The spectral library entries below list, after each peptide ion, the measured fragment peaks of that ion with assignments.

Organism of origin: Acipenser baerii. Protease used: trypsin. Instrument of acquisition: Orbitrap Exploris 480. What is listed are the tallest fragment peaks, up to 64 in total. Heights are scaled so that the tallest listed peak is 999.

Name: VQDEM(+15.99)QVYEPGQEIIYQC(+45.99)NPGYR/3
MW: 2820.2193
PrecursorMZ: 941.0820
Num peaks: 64
110.072 215
120.082 376
129.101 442
136.076 355 imm(Y)
147.113 154
159.098 168
169.110 262
177.102 200
197.128 125
201.107 110
205.098 120
211.136 160
215.138 144
221.107 100
244.129 123
258.129 93
283.140 289 int. PGQ
298.140 328
315.170 84 a3
342.237 101
347.168 89
373.217 168
399.262 113
412.186 498 int. EPGQ
447.137 212
492.258 265 y4
517.306 134
520.199 100
523.327 225
525.254 154
547.407 164
582.208 131
595.463 161
606.298 126 y5
610.249 148
619.239 120 b5
642.353 372
647.353 98
661.243 87
676.337 107
682.383 91
693.228 134
711.258 84
720.343 94
747.300 154 b6
755.297 382 y6
826.279 180
846.366 207 b7
883.360 374 y7
909.403 87
922.473 233
980.446 85
1046.417 999 y8
1084.533 240
1138.474 265 b9
1159.504 701 y9
1169.505 98
1197.608 120
1272.591 240 y10
1312.648 128
1326.567 182
1369.667 429
1401.629 155 y11
1861.895 181
ID confidence: high, 99%

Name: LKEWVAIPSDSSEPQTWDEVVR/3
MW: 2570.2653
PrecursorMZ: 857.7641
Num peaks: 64
110.071 28
115.086 31
120.081 127
129.100 94
130.072 41
147.110 46
175.119 59 y1
177.102 237
185.121 50
199.117 23
201.123 26 int. EV-CO
205.097 120
226.119 105 int. PQ
229.118 23 int. EV
242.169 30
258.144 32 int. KE
276.154 39
282.111 23 int. PSD-H2O
300.119 67 int. PSD
327.164 47 int. PQT
334.139 81
373.255 23 y3
387.156 58
389.242 32
415.198 34 int. EWV
433.208 26
456.166 27
469.259 31
486.233 35 int. EWVA
502.294 84 y4
536.308 23
575.228 25
585.213 68
599.317 29 y5-H2O
603.224 86 int. PSDSSE
617.325 102 y5
656.374 43 b5
727.415 113 b6
755.410 34
803.405 161 y6
812.506 51 a7
840.500 270 b7
886.445 23 y7-H2O
904.452 302 y7
1014.505 28 y8-H2O
1015.495 49
1032.509 90 y8
1111.548 152 y9-H2O
1129.564 999 y9
1201.631 26
1240.592 26 y10-H2O
1258.609 51 y10
1345.633 41 y11
1432.670 23 y12
1442.710 48 b13
1546.639 32
1713.839 131
1731.779 92 y15
1784.654 59
1894.697 83
1912.713 22
2025.815 109
2138.880 65
2237.949 29
ID confidence: high, 99%

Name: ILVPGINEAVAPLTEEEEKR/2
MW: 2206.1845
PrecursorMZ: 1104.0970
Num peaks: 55
155.081 74 int. PG
175.120 66 y1
199.182 132 a2
227.175 318 b2
240.172 48
244.092 27 int. NE
254.151 14 int. VPG
268.165 73 int. PGI
285.173 11
303.214 54 y2
315.129 41 int. NEA
326.244 35 b3
339.240 16
365.184 15
382.207 111 int. PGIN
414.197 42 int. GINE
432.255 20 y3
480.316 21 b5
483.255 33
494.273 87
511.252 134 int. PGINE
554.293 32
561.300 31 y4
565.269 86
582.288 156 int. PGINEA
593.397 23 b6
653.357 47
664.330 39
681.356 174
690.339 43 y5
724.397 32
735.371 38
752.394 139
819.381 32 y6
864.447 18 y15²⁺
907.525 30 b9
920.434 56 y7
1027.497 14
1033.513 33 y8
1130.568 860 y9
1201.605 710 y10
1300.673 356 y11
1371.709 309 y12
1482.736 19 y13-H2O
1500.752 146 y13
1597.761 29 y14-NH3
1614.794 289 y14
1614.809 33
1727.883 26 y15
1784.898 58 y16
1784.914 19
1863.932 138 y17-H2O
1881.947 315
1881.954 999 y17
1981.017 131 y18
ID confidence: high, 99%

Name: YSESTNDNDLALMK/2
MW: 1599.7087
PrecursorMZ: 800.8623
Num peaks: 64
110.071 518
120.081 476
129.098 759
130.079 310
136.076 999 imm(Y)
147.110 406 y1
157.116 95
159.103 275
169.113 150
171.082 158
173.118 168
175.115 258
178.087 93
181.071 75
185.160 921
187.131 305
189.088 179
199.079 184
213.158 870
223.112 369 a2
226.107 117
233.095 350 b2-H2O
240.125 85
251.112 256
258.122 77
270.166 102
275.135 135
278.154 230 y2
285.163 92
286.110 75
304.148 161
362.134 178 b3-H2O
369.204 77
391.240 167 y3
433.176 238
462.275 216 y4
507.218 157
575.363 171 y5
644.279 270
717.339 96
784.377 144
804.424 180 y7
871.405 142
919.455 240 y8
921.427 105
981.449 136
990.471 75
999.450 88
1033.498 320 y9
1068.482 101
1086.496 352
1086.502 86
1134.544 235 y10
1210.495 76 b11
1221.578 395 y11
1233.576 165
1272.565 99
1272.575 148
1290.588 859
1303.685 110
1350.620 131 y12
1389.654 535
1437.659 76 y13
1502.734 87
ID confidence: high, 99%

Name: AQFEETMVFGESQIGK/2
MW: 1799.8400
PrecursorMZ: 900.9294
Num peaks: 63
110.071 266
120.081 386 imm(F)
129.098 488
130.075 138
138.055 36
147.109 229
155.082 58
157.118 48
159.097 145
166.050 85
169.115 72
173.115 82
175.110 201
177.103 55
183.087 406
187.109 122 y2-NH3
200.103 899 b2
204.133 277 y2
216.097 98 int. SQ
231.115 34 int. MV
240.124 101
242.152 36 int. QI
244.129 88
246.156 35
249.123 124
253.141 41
254.142 61
259.103 49
271.144 192
277.121 305
281.181 69
284.126 37
304.166 41 int. VFG
317.218 211 y3
334.143 94
342.132 61
347.172 209 b3
360.147 55
388.151 50 int. FEE-H2O
406.159 171 int. FEE
428.256 70 y4-NH3
445.274 94 y4
476.208 78 b4
489.195 96
507.208 83 int. FEET
515.245 51
532.302 345 y5
549.224 95
614.375 66
661.345 143 y6
701.342 68 y7-NH3
718.371 682 y7
837.365 87
847.426 84 y8-H2O
865.442 999 y8
964.514 593 y9
1095.554 375 y10
1196.595 487 y11
1307.633 108 y12-H2O
1318.626 210
1325.648 314 y12
1601.769 236 y14
1780.862 136
ID confidence: high, 99%

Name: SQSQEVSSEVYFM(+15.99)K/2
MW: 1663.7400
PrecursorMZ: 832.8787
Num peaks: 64
110.071 218
120.080 166 imm(F)
126.055 103
129.100 551
130.079 175
138.055 65
147.113 416 y1
157.106 71
159.104 264
171.077 66
173.120 183
175.119 177
181.062 162
187.136 333
199.072 135 b2-NH3
201.124 62
204.103 162
216.099 853 b2
228.127 103
230.072 63
240.123 92
244.133 165
258.130 77
271.145 152
274.095 186
283.243 63
294.156 249
296.108 156
298.102 69
303.133 151 b3
345.140 239 int. SQE
355.070 50
357.176 70 int. QEV
413.177 109 b4-H2O
431.187 53 b4
441.217 309 y3
449.101 70
458.229 53
540.284 84 y4-CH4SO
542.219 106 b5-H2O
560.232 241 b5
604.282 417 y4
624.264 76
684.332 69
703.350 159 y5
746.345 63
814.375 161
919.427 249 y7
942.456 395 y8-CH4SO
951.489 183
951.491 89
1006.456 999 y8
1026.482 118
1105.527 525 y9
1115.504 141
1121.954 98
1191.553 116
1198.555 101
1234.570 516 y10
1433.712 164
1449.660 557 y12
1580.731 150
1598.743 277
1644.729 393
ID confidence: high, 99%